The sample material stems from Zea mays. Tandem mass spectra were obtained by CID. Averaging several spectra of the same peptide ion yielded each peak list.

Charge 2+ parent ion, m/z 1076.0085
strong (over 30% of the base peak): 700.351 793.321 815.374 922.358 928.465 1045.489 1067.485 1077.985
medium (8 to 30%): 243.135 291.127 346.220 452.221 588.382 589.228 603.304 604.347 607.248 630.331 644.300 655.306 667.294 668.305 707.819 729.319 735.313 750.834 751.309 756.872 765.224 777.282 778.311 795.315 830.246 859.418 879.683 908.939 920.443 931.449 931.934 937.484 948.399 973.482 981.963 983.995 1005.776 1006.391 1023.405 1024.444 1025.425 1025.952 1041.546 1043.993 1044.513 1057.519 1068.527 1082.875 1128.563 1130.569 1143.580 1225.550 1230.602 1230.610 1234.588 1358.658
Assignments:
603.304 → y5
700.351 → y6
815.374 → y7
928.465 → y8
1041.546 → y9
1128.563 → y10
1358.658 → y12
931.449 → y16^2+
981.963 → y17^2+
607.248 → b6
793.321 → b7
922.358 → b8
1023.405 → b9
973.482 → y17-NH3^2+
589.228 → b6-H2O
729.319 → b7-CH4SO
1043.993 → prec-CH4SO^2+
1067.485 → prec-NH3^2+
Likeliest peptide: GMTGM(ox)LWETSLLDPEEGIR (highly likely, 90%); alternatively GM(ox)TGMLWETSLLDPEEGIR (less likely, 10%)
The doubt is over which residue is modified.
Calculated mass: 2150.0024 Da
Share of listed intensity explained: 46%
Cleavages seen: 11 of 18
Residues the ladder does not order: G1-M2, G4-L6, E15-R19